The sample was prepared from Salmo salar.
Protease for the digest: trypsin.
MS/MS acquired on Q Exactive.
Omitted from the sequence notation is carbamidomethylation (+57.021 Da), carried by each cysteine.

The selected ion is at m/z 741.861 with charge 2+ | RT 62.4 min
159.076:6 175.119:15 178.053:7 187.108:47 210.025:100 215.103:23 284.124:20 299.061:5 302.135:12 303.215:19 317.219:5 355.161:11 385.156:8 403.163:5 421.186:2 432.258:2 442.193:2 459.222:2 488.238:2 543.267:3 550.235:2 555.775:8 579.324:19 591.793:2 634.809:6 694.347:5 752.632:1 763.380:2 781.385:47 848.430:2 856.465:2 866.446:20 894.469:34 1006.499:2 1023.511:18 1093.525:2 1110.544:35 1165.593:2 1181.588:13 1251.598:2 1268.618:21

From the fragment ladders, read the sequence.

Charge 2+ and m/z 741.861 put the neutral mass of the precursor at 1481.707 Da.

With water plus a proton (19.018) as the starting point, the y ladder from the C-terminus reads:
y1 175.119: +156.101 = R
y2 303.215: +128.096 = K
y3 432.258: +129.043 = E
y4 579.324: +147.066 = F
y5 694.347: +115.023 = D
y6 781.385: +87.038 = S
y7 894.469: +113.084 = L/I
y8 1023.511: +129.042 = E
y9 1110.544: +87.033 = S
y10 1181.588: +71.044 = A
y11 1268.618: +87.030 = S
Final y -> MH+: 214.10 = a mass that would fit D + V

Here is the b series, read from the N-terminus and starting from a proton (1.007):
b2 215.103: +214.096 = a mass that would fit D + V
b3 302.135: +87.032 = S

From these steps alone: (214.096 Da)SASELSDFEKR. Each L may be isoleucine.

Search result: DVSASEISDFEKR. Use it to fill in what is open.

- DV: calculated 214.095, observed 214.096
Whole peptide: calculated 1481.700 Da, measured 1481.707.

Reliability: high, 99%
Annotated peaks: {"internal SA": 159.076, "y1": 175.119, "a2": 187.108, "b2": 215.103, "b3-H2O": 284.124, "b3": 302.135, "y2": 303.215, "b4-H2O": 355.161, "y3": 432.258, "b5-H2O": 442.193, "y9^2+": 555.775, "y4": 579.324, "y11^2+": 634.809, "y5": 694.347, "y6-H2O": 763.380, "y6": 781.385, "y7": 894.469, "y8": 1023.511, "y9-NH3": 1093.525, "y9": 1110.544, "y10": 1181.588, "y11-NH3": 1251.598, "y11": 1268.618}